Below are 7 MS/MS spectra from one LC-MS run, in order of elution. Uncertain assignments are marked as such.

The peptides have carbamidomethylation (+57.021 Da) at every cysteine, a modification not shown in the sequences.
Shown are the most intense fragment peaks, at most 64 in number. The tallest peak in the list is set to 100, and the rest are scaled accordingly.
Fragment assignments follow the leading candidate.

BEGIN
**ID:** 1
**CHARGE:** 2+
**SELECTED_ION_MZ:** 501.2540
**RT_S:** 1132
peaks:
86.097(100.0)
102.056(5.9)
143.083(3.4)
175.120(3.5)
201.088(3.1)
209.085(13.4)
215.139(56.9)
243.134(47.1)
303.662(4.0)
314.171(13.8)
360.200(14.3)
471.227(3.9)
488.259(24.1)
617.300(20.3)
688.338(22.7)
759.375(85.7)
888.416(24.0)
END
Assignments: [(175.120, "y1"), (360.200, "y4"), (488.259, "y5"), (617.300, "y6"), (688.338, "y7"), (759.375, "y8"), (888.416, "y9"), (243.134, "b2"), (314.171, "b3"), (471.227, "y5-NH3"), (215.139, "a2"), (143.083, "internal-AA"), (201.088, "internal-EA"), (86.097, "imm(L/I)"), (102.056, "imm(E)")]
Proposed sequence: IEAAEQGGAR
Probability correct: 0.99
Mods: none
Formula: C40H68N14O16
Mass error: -0.3 ppm

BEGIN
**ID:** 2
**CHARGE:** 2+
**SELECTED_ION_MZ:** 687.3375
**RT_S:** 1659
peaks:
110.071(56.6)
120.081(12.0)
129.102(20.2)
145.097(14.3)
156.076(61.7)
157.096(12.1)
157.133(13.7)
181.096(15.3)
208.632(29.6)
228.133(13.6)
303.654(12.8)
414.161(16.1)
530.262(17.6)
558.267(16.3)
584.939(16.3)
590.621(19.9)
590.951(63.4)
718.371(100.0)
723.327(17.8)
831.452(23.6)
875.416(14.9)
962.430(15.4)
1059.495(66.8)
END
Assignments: [(875.416, "y8"), (1059.495, "y10"), (157.096, "b2"), (228.133, "b3"), (129.102, "a2")]
Proposed sequence: GVASPSGIANDTER
Probability correct: 0.90
Mods: none
Formula: C55H92N18O23
Mass error: +1.6 ppm

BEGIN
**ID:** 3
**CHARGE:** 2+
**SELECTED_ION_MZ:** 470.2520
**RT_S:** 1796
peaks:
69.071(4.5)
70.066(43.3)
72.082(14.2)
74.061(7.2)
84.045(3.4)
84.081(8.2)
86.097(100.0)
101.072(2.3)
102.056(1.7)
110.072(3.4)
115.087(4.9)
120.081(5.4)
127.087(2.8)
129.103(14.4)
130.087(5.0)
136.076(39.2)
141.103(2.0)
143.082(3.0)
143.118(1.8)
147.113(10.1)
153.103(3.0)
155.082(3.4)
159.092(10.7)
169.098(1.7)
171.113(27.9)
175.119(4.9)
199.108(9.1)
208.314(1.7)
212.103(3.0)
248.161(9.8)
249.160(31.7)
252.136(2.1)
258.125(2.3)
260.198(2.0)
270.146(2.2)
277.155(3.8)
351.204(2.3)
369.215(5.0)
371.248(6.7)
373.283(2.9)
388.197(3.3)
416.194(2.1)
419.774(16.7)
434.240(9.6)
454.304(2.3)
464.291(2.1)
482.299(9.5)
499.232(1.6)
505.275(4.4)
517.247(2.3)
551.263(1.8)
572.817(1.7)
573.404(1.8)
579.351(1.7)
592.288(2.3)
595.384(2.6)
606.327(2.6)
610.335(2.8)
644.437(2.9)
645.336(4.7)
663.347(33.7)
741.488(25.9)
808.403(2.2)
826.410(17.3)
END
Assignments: [(147.113, "y1"), (248.161, "y2"), (434.240, "y3"), (505.275, "y4"), (606.327, "y5"), (663.347, "y6"), (826.410, "y7"), (277.155, "b2"), (129.103, "y1-H2O"), (130.087, "y1-NH3"), (645.336, "y6-H2O"), (808.403, "y7-H2O"), (249.160, "a2"), (258.125, "internal-AW"), (416.194, "internal-GTAW"), (74.061, "imm(T)"), (84.081, "imm(K-NH3)"), (86.097, "imm(L/I)"), (136.076, "imm(Y)"), (159.092, "imm(W)")]
Proposed sequence: IYGTAWTK
Probability correct: 0.99
Mods: none
Formula: C45H66N10O12
Mass error: +3.5 ppm

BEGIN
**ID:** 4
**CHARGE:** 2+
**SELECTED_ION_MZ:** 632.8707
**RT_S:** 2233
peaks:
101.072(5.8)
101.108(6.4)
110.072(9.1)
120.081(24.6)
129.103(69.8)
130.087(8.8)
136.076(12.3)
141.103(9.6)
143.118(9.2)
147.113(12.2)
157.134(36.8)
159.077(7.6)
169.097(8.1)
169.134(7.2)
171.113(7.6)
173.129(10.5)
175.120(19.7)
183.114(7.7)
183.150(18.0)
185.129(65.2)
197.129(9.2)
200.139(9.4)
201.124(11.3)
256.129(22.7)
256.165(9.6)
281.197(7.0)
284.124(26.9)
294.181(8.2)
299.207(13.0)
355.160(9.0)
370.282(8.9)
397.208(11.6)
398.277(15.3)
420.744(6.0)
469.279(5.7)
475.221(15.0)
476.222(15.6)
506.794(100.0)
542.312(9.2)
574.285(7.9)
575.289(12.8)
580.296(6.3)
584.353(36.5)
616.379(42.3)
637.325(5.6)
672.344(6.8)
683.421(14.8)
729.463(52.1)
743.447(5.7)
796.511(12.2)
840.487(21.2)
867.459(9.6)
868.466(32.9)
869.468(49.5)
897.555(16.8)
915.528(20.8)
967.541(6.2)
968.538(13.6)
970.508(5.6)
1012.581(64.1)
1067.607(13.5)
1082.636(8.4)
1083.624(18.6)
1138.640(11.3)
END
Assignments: [(147.113, "y1"), (294.181, "y2"), (867.459, "y7"), (200.139, "b2"), (299.207, "b3"), (398.277, "b4"), (129.103, "y1-H2O"), (130.087, "y1-NH3"), (183.114, "b2-NH3"), (281.197, "b3-H2O"), (101.108, "a1"), (370.282, "a4"), (120.081, "imm(F)"), (136.076, "imm(Y)")]
Proposed sequence: KAVVPVYDVFK
Probability correct: 0.90
Mods: none
Formula: C62H97N13O15
Mass error: +3.3 ppm

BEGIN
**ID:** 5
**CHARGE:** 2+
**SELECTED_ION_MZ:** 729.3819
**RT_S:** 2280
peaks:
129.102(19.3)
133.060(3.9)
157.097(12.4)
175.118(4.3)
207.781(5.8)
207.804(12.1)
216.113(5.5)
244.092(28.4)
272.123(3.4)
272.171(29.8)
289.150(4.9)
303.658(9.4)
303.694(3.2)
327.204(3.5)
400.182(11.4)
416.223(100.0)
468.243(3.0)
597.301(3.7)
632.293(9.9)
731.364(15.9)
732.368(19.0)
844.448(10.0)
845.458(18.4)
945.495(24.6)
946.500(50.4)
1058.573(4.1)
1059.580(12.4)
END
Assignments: [(175.118, "y1"), (416.223, "y4"), (632.293, "y6"), (731.364, "y7"), (844.448, "y8"), (945.495, "y9")]
Proposed sequence: DVAQVTLVTDPGSR
Probability correct: 0.90
Mods: none
Formula: C61H104N18O23
Mass error: -2.0 ppm

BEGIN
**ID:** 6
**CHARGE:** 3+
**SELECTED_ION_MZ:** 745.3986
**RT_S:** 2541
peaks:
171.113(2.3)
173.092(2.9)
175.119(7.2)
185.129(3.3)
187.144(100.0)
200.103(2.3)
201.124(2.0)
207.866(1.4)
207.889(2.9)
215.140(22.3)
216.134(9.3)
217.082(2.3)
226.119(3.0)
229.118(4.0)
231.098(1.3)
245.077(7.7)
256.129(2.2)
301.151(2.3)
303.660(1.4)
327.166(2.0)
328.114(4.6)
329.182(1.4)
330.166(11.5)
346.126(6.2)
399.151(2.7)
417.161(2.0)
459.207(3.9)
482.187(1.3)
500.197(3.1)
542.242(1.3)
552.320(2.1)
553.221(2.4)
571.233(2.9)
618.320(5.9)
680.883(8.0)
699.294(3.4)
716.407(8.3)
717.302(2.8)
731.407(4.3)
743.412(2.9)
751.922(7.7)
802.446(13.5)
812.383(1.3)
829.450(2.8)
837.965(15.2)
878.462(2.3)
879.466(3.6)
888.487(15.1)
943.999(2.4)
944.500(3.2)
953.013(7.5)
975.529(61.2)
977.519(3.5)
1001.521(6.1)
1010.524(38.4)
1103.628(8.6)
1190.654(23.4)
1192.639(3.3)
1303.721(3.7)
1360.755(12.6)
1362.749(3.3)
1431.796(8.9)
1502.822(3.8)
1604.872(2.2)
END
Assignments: [(175.119, "y1"), (618.320, "y5"), (731.407, "y6"), (975.529, "y8"), (1103.628, "y9"), (552.320, "y9 2+"), (1190.654, "y10"), (1360.755, "y12"), (680.883, "y12 2+"), (1431.796, "y13"), (716.407, "y13 2+"), (1502.822, "y14"), (751.922, "y14 2+"), (802.446, "y15 2+"), (837.965, "y16 2+"), (888.487, "y17 2+"), (953.013, "y18 2+"), (1010.524, "y19 2+"), (215.140, "b2"), (330.166, "b3"), (459.207, "b4"), (301.151, "y5-NH3 2+"), (743.412, "y14-NH3 2+"), (829.450, "y16-NH3 2+"), (943.999, "y18-H2O 2+"), (944.500, "y18-NH3 2+"), (1001.521, "y19-H2O 2+"), (542.242, "b5-H2O"), (187.144, "a2"), (171.113, "internal-GI"), (173.092, "internal-TA"), (200.103, "internal-AAG"), (201.124, "internal-IS"), (216.134, "internal-SK"), (217.082, "internal-DE-CO"), (229.118, "internal-LD"), (231.098, "internal-ET"), (245.077, "internal-DE"), (328.114, "internal-DET-H2O"), (329.182, "internal-LSQ"), (346.126, "internal-DET"), (417.161, "internal-DETA")]
Proposed sequence: TLDETATAAGISKPFLSQVER
Probability correct: 0.99
Mods: none
Formula: C97H160N26O34
Mass error: +6.7 ppm

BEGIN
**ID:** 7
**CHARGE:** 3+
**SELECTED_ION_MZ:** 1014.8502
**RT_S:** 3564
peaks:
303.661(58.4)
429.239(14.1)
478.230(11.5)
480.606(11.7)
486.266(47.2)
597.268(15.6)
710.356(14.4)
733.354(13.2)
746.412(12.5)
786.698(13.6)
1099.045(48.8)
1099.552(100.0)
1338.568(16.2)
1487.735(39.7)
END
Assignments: [(429.239, "y4"), (486.266, "y5"), (746.412, "y7"), (1487.735, "y14"), (1099.045, "y20 2+"), (733.354, "b8"), (597.268, "internal-PPIEC"), (1099.552, "y20 2+ iso1")]
Proposed sequence: GSADAFLALPPIECLPMEGDVLFLGPQGK
Probability correct: 0.60

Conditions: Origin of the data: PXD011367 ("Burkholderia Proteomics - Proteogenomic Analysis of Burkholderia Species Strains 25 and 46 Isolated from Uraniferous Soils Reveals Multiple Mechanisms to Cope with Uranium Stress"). Sampled organism(s): Burkholderia sp. H5.7(2011). Sample details: strain: SRS-46; genome: SAMN08567954; material: cells; treatment: untreated (no uranium); dose: 0 µM uranium; time: 1 day; medium: 4 M medium with 0.04% yeast extract. Peptides were produced with trypsin as the protease. Mass spectrometer used: Q Exactive.